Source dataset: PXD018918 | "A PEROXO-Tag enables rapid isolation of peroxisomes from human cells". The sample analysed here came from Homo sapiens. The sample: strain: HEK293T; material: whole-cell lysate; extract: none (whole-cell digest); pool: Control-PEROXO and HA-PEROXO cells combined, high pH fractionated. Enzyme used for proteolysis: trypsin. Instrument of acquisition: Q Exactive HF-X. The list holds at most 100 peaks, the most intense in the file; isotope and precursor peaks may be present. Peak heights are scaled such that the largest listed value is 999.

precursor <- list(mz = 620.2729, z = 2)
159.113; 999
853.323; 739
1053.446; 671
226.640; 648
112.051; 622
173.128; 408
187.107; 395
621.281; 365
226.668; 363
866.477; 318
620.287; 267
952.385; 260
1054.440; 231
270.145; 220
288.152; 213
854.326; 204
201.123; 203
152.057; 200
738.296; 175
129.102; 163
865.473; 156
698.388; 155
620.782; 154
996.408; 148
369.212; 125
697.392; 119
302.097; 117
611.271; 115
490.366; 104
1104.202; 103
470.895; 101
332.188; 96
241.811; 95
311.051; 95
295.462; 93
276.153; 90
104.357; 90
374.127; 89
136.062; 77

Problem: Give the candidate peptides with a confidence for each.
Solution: SVTVDSMDEEK 0.99

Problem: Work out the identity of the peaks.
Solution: 129.102: y1-H2O; 159.113: a2; 173.128: internal VT-CO; 187.107: b2; 201.123: internal VT; 270.145: b3-H2O; 276.153: y2; 288.152: b3; 369.212: b4-H2O; 611.271: precursor-H2O(2+); 738.296: y6; 853.323: y7; 854.326: y7 13C; 952.385: y8; 1053.446: y9

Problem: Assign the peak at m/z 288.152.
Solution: At m/z 288.152: b3, corresponding to the first 3 residues (SVT), charge 1+.

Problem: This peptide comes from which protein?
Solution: Transcription initiation factor IIE subunit beta (GTF2E2, P29084), residues 222 to 232.